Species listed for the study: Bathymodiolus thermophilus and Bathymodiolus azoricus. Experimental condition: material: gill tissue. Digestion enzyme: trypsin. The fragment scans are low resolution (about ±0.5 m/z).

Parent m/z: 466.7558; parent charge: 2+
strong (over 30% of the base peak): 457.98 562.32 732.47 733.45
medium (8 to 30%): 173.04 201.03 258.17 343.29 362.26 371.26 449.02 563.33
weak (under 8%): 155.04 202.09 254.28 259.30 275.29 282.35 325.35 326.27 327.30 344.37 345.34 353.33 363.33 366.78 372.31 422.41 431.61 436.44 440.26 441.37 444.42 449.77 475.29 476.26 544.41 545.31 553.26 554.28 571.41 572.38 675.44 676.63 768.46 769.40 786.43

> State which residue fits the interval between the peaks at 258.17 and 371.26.
The residue matching the gap of 113.09 is leucine or isoleucine (L/I), residue mass 113.08.

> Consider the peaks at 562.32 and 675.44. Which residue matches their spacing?
Here the gap is 113.12, a match for leucine or isoleucine (L/I) with its residue mass of 113.08.

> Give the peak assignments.
| m/z | ion |
|---|---|
| 362.26 | y3 +SQK |
| 475.29 | y4 +I |
| 562.32 | y5 +S |
| 675.44 | y6 +I |
| 732.47 | y7 +G |
| 366.78 | y7++ |
| 201.03 | b2 +AE |
| 258.17 | b3 +G |
| 371.26 | b4 +I |
| 571.41 | b6 +SI |
| 422.41 | y8-H2O++ |
| 353.33 | b4-H2O |
| 440.26 | b5-H2O |
| 553.26 | b6-H2O |
| 173.04 | a2 |
| 343.29 | a4 |
| 457.98 | precursor-H2O++ |
| 363.33 | y3 iso1 |
| 372.31 | b4 iso1 |
| 441.37 | b5-H2O iso1 |
| 476.26 | y4 iso1 |
| 554.28 | b6-H2O iso1 |
| 563.33 | y5 iso1 |
| 572.38 | b6 iso1 |
| 676.63 | y6 iso1 |
| 733.45 | y7 iso1 |

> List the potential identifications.
AEGISISQK
Estimated confidence: near certain
Also possible: none

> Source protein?
AprA (aprA, A8JZM3, Bathymodiolus thermophilus), residues 462 to 470.

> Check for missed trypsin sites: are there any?
There are none.

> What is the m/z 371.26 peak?
The signal at m/z 371.26 corresponds to b4, namely the first 4 residues (AEGI), charge 1+.

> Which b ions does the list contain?
b2, b3, b4 and b6.